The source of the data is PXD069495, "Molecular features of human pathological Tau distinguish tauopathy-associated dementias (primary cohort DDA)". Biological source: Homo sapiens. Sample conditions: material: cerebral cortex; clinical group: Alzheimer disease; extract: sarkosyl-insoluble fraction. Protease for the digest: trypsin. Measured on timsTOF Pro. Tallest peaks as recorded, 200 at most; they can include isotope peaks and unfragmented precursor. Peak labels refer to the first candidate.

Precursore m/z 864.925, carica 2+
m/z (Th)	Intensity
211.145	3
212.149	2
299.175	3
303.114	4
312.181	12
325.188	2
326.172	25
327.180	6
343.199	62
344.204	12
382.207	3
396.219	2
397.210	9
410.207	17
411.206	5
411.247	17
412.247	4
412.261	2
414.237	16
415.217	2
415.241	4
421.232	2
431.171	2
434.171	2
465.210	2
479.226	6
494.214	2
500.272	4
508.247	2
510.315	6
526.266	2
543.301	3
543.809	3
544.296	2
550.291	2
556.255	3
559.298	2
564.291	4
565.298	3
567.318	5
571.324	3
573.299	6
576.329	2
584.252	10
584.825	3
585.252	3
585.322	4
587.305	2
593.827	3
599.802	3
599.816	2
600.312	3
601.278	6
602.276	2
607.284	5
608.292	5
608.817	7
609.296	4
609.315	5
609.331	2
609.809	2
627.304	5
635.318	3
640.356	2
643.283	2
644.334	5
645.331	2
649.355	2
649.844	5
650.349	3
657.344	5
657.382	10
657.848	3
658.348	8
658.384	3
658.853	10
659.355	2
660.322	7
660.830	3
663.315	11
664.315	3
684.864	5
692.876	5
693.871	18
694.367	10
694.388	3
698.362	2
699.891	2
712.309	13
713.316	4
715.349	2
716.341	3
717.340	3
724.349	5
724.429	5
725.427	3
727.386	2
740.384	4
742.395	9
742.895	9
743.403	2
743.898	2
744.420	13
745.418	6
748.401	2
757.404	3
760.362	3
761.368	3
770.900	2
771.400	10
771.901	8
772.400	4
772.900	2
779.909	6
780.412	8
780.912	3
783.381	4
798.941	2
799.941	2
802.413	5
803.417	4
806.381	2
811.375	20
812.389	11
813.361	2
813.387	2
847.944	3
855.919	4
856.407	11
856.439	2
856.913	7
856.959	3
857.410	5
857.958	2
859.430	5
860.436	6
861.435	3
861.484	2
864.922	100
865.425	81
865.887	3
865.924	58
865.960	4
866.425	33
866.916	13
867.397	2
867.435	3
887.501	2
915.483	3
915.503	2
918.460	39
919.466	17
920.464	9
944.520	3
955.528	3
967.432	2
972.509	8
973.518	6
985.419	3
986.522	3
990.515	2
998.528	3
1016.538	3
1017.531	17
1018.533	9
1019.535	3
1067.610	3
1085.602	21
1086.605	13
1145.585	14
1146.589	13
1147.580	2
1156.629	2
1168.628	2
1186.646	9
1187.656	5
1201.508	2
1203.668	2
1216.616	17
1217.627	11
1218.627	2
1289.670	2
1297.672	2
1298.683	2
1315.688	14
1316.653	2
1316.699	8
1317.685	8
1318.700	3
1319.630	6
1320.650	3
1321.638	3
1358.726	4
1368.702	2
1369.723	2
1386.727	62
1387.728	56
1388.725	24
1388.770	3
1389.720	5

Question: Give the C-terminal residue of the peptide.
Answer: R = arginine.

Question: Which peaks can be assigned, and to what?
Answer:
m/z 864.922: parent²⁺
m/z 865.425: parent²⁺ 13C
m/z 865.924: parent²⁺ 13C2
m/z 918.460: y7
m/z 866.425: parent²⁺ 13C3
m/z 811.375: b7
m/z 919.466: y7 13C
m/z 410.207: b4
m/z 1017.531: y8
m/z 411.247: y3
m/z 1145.585: y9
m/z 712.309: b6
m/z 744.420: y6
m/z 1146.589: y9 13C
m/z 312.181: y2
m/z 856.407: parent-NH3²⁺
m/z 657.382: y5
m/z 584.252: b5
m/z 920.464: y7 13C2
m/z 1018.533: y8 13C
m/z 660.322: y10²⁺
m/z 856.913: parent-NH3²⁺ 13C
m/z 573.299: y9²⁺
m/z 1319.630: y10
m/z 745.418: y6 13C
m/z 510.315: y4
m/z 411.206: b4 13C
m/z 724.349: y11²⁺
m/z 857.410: parent-NH3²⁺ 13C2
m/z 412.247: y3 13C
m/z 855.919: parent-H2O²⁺
m/z 713.316: b6 13C
m/z 564.291: y9-H2O²⁺
m/z 783.381: a7
m/z 500.272: y8-H2O²⁺
m/z 382.207: a4
m/z 658.384: y5 13C
m/z 985.419: b8
m/z 556.255: a5
m/z 1019.535: y8 13C2
m/z 660.830: y10²⁺ 13C
m/z 585.252: b5 13C
m/z 640.356: y5-NH3
m/z 715.349: y11-H2O²⁺
m/z 1201.508: b10-H2O
m/z 431.171: int QC[Propionamide]Q
m/z 727.386: y6-NH3

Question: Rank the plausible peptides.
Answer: [Gln->pyro-Glu]-QGLQC[Propionamide]QVC[Propionamide]SFVVHR (99%)

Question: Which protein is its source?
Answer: Protein kinase C gamma type (PRKCG, P05129), residues 62 to 75.